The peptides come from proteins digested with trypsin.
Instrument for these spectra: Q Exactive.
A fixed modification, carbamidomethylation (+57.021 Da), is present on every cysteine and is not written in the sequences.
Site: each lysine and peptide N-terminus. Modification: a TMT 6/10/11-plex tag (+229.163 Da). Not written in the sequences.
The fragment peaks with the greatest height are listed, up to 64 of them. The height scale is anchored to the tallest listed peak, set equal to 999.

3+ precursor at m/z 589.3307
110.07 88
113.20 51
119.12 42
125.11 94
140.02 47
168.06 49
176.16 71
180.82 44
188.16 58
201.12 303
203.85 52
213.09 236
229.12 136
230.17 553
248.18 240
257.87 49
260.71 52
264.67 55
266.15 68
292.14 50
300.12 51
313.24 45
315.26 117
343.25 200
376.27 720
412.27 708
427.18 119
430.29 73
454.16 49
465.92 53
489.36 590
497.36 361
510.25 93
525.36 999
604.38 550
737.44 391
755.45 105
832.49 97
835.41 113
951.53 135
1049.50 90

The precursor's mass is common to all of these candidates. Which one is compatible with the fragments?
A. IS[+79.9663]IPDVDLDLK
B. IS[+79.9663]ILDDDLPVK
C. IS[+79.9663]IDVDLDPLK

A.

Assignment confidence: 0.99
Peak assignments:
ion	m/z
b3-H3PO4	525.36
y1	376.27
b2-H3PO4	412.27
y2	489.36
intact tag	230.17
y3	604.38
b5-H3PO4	737.44
DL-CO internal	201.12
PD internal	213.09
b1	343.25
DL internal	229.12
b7-H3PO4	951.53
PDVD internal	427.18
a1	315.26
b5	835.41
y5	832.49
b2	510.25
b7	1049.50